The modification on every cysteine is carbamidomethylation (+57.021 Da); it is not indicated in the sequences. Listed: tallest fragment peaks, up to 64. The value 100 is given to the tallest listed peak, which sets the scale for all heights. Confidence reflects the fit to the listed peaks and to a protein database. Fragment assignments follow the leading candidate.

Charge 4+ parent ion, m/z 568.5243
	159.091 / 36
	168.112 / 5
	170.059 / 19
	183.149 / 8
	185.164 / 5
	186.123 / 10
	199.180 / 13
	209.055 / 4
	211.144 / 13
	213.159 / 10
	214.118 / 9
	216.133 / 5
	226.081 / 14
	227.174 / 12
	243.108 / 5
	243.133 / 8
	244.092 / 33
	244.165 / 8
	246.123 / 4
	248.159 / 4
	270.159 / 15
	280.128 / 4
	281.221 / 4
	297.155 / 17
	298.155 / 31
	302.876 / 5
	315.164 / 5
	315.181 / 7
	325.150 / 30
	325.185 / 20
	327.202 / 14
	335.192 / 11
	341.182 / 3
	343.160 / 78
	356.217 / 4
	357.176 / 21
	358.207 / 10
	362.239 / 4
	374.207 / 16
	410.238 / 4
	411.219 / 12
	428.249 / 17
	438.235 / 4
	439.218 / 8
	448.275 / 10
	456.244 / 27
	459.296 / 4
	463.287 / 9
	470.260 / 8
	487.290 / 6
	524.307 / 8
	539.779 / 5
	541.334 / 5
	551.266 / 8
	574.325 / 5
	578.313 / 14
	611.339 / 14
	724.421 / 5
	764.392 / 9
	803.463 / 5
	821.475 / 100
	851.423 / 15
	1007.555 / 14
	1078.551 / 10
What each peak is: 159.091 (immonium W); 226.081 (b(2)-NH3); 243.108 (b(2)); 341.182 (y(9)+++); 362.239 (y(3)); 463.287 (y(4)); 539.779 (y(10)++); 578.313 (y(5)); 764.392 (y(6)); 851.423 (y(7)); 1078.551 (y(10))
ID: NQQDDGKM[Oxidation]FIGGLSWDTSKK (0.90)
Bonds covered: 8 of 19 | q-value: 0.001 | Taxon: Mus musculus | Precursor neutral mass: 2270.068 Da | Residues the ladder does not order: N1-Q2, Q3-I10, G12-L13, S18-K20
Probably co-isolated: KWPLYLSTK, charge 2, m/z 568.33; its peaks: 248.159 (y(2)); 315.181 (b(2)); 335.192 (y(3)); 448.275 (y(4)); 611.339 (y(5)); 724.421 (y(6)); 821.475 (y(7)); 1007.555 (y(8))

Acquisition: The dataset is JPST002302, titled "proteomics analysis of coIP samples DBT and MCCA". The sample was taken from Mus musculus. Experimental condition: genotype: wild type; treatment: anti-MCCA antibody pull-down. The protease here was trypsin. Run on Q Exactive, fragmented with HCD.